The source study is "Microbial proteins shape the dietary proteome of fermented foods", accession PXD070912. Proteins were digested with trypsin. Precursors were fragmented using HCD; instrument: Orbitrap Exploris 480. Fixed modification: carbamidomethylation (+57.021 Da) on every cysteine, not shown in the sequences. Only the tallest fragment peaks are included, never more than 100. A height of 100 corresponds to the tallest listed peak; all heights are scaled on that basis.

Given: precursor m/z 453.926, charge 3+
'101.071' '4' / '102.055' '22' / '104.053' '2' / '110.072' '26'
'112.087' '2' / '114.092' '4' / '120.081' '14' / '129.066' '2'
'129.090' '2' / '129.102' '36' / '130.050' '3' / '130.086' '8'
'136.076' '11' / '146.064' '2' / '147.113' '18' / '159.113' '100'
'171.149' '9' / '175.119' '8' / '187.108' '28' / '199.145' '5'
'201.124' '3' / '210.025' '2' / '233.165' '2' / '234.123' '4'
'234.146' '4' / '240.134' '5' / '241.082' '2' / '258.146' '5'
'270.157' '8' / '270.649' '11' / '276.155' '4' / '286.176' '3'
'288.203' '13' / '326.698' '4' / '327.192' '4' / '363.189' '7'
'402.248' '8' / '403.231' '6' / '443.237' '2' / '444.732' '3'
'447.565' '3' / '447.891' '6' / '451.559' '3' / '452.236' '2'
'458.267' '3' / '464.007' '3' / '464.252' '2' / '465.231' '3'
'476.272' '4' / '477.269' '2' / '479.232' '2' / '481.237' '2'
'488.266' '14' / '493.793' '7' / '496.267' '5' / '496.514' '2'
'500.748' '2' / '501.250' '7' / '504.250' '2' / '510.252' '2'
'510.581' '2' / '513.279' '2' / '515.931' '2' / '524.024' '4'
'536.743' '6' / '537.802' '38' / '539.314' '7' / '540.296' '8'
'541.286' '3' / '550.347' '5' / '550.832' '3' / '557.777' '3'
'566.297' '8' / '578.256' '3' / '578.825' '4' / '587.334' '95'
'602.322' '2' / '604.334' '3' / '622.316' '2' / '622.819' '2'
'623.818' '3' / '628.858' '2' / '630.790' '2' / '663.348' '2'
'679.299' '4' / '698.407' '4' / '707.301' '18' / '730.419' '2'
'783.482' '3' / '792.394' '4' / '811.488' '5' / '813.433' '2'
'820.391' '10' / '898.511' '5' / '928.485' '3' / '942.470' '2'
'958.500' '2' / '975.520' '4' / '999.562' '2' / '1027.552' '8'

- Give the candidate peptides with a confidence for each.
  SVVVNRTQLSEK (prob. 0.99)

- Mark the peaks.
  y1 (147.113) | y2 (276.155) | y3 (363.189) | y4 (476.272) | y5 (604.334) | y8 (975.520) | y8++ (488.266) | y9++ (537.802) | y10++ (587.334) | b2 (187.108) | b3 (286.176) | y1-H2O (129.102) | y1-NH3 (130.086) | y2-H2O (258.146) | y8-NH3 (958.500) | y10-NH3++ (578.825) | a2 (159.113) | int(VV-CO) (171.149) | int(VV) (199.145) | int(LS) (201.124) | imm Q (101.071) | imm E (102.055) | imm R-NH3 (112.087)